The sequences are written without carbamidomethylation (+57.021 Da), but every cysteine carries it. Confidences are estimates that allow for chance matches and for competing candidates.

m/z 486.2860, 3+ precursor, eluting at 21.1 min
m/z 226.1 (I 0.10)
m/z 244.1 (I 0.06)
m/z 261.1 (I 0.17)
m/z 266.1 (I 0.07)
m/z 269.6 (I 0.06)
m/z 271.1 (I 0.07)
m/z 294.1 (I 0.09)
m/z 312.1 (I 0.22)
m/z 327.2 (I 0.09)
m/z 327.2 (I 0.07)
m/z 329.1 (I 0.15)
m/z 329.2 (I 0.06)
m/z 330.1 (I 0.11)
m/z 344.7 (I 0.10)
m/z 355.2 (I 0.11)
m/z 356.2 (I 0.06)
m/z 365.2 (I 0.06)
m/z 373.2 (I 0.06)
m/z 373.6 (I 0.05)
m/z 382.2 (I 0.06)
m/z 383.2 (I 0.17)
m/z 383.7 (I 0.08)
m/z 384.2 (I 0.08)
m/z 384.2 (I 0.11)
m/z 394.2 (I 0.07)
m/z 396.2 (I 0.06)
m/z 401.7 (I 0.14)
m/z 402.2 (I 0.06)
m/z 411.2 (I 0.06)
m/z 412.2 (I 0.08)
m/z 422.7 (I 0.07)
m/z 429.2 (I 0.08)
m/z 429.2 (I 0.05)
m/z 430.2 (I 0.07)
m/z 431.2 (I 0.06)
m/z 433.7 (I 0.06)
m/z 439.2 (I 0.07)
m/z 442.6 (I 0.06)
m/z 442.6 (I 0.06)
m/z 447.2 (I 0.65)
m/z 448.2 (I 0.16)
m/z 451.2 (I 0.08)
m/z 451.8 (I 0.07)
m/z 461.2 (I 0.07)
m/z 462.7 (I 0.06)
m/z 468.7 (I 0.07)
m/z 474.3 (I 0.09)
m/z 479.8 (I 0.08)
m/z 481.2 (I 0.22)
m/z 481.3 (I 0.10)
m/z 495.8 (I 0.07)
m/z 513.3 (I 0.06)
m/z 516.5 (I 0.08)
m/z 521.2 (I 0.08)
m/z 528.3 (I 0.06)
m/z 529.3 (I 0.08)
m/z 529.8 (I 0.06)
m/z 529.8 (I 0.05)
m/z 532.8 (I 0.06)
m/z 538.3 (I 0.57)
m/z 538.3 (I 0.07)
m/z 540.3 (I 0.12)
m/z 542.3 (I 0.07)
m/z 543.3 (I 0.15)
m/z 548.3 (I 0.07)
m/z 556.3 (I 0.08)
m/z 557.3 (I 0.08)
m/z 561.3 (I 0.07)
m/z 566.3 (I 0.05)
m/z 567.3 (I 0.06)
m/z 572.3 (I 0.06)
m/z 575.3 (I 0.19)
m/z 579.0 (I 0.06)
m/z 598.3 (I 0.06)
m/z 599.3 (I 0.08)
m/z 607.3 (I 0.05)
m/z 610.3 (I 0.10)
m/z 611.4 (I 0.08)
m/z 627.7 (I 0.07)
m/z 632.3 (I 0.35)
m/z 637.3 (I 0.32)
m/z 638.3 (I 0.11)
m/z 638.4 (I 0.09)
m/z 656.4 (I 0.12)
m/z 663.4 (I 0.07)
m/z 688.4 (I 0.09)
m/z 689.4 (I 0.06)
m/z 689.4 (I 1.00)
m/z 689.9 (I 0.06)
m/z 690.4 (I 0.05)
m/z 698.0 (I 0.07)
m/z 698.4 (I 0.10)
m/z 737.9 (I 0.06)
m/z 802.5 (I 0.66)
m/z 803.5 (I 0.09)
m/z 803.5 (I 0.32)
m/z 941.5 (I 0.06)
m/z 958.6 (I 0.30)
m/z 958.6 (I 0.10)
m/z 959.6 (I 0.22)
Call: QTVAVGVIK(gg)SVNK
Posterior probability: 0.99
PTMs: a diglycine remnant of ubiquitin on K9
Chemical formula: C63H113N19O20
Calculated mass: 1455.8409 Da
Share of listed intensity explained: 46%
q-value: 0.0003
Annotated peaks:
261.1 → y2
447.2 → y4
689.4 → y5
802.5 → y6
401.7 → y6++
451.2 → y7++
958.6 → y8
479.8 → y8++
529.3 → y9++
329.1 → b3
556.3 → b6
429.2 → y4-H2O
312.1 → b3-NH3
382.2 → b4-H2O
383.2 → b4-NH3
481.2 → b5-H2O
538.3 → b6-H2O
637.3 → b7-H2O
540.3 → b10-H2O++
448.2 → y4 isotope
638.3 → b7-H2O isotope
803.5 → y6 isotope

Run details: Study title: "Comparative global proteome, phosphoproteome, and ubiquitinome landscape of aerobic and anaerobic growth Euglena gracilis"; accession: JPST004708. This sample is of Euglena gracilis origin. Sample details: strain: NIES-48; material: cells; treatment: anaerobic (sealed, dark, no shaking, 2 days); medium: nitrogen-free modified Cramer-Myers medium pH 3.5; extract: K-epsilon-GG ubiquitin remnant peptide enrichment; method: timsTOF HT, 60 min gradient, DDA. Digestion was done with trypsin. Low-resolution MS/MS; allow 0.5 m/z on fragment masses.